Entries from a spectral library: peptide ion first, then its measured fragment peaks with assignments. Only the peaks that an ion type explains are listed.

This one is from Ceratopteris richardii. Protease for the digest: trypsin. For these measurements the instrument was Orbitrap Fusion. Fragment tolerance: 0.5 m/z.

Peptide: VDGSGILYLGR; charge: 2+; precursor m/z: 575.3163
187.2: 10 = a2
345.3: 15 = y3
468.3: 17 = y9²⁺
508.3: 55 = y4
509.3: 12 = y4 isotope
511.3: 20 = b6-H2O
529.2: 21 = b6
566.3: 100 = precursor-H2O²⁺
621.4: 52 = y5
622.3: 11 = y5 isotope
734.3: 14 = y6
791.5: 19 = y7
935.6: 27 = y9
Probability correct: 99%